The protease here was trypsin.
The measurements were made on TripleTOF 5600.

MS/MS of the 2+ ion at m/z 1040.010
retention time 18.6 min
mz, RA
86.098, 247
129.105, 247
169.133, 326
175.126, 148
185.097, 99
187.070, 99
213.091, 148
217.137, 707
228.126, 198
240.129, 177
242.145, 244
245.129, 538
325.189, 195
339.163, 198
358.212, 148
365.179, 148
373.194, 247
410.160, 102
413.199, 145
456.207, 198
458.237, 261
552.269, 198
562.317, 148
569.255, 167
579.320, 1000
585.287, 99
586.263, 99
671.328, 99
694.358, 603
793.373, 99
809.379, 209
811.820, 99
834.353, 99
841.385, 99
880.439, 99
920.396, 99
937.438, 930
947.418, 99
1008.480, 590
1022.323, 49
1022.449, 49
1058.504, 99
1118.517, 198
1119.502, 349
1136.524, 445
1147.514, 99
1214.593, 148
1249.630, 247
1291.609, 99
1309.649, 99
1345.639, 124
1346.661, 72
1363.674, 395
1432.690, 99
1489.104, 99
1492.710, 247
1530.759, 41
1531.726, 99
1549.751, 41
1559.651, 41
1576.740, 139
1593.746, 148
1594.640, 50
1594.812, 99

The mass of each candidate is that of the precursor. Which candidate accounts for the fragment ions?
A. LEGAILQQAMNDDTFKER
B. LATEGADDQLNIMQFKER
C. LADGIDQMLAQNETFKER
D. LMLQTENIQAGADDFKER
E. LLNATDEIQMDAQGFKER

D
b and y ion matches: 1 for A, 1 for B, 2 for C, 12 for D and 1 for E.

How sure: firm
Peak assignments: y4 579.320, y8 937.438, a2 217.137, y5 694.358, y9 1008.480, b2 245.129, y10 1136.524, y12 1363.674, y10-NH3 1119.502, immonium L/I 86.098, y11 1249.630, y13 1492.710, y6 809.379, y10-H2O 1118.517, b3 358.212, y14 1593.746, y14-NH3 1576.740, y12-H2O 1345.639, internal-AD 187.070, y8-NH3 920.396